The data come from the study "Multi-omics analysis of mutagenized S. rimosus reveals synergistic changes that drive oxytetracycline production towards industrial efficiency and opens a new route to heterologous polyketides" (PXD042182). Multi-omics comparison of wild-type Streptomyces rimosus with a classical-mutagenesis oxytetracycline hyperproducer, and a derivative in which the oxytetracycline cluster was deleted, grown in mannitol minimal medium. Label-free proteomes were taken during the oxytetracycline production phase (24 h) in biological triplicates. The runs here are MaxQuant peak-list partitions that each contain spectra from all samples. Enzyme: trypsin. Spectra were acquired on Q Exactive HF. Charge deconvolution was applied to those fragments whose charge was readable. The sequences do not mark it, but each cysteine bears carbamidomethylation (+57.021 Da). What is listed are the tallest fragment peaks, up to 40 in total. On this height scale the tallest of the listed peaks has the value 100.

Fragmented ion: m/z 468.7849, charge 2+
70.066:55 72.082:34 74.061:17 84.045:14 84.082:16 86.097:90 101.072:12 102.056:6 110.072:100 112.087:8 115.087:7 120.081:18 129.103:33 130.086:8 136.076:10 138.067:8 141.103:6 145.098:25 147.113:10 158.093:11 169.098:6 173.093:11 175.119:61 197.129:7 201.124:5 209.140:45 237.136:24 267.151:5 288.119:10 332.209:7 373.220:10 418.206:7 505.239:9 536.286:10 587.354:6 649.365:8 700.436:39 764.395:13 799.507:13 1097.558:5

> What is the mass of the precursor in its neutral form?
(m/z − 1.00728) × 2 = 935.555 Da.

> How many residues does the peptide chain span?
Peptide length = 8 residues.

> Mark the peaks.
175.12 → y(1) +R
587.35 → y(5)
700.44 → y(6) +L
799.51 → y(7) +V
237.14 → b(2) +HV
158.09 → y(1)-NH3
332.21 → b(3)-H2O
209.14 → a(2)
72.08 → imm(V)
84.05 → imm(E-H2O)
86.10 → imm(L/I)
102.06 → imm(E)
110.07 → imm(H)
112.09 → imm(R-NH3)

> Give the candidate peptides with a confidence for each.
1. HVLLVAER	99%

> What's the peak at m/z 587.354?
At m/z 587.354: y(5), corresponding to the last 5 residues (LVAER), charge 1+.

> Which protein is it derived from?
Large ribosomal subunit protein uL4 (rplD, A0ABY3Z4Y5), residues 151 to 158.

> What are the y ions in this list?
y1, y5, y6 and y7.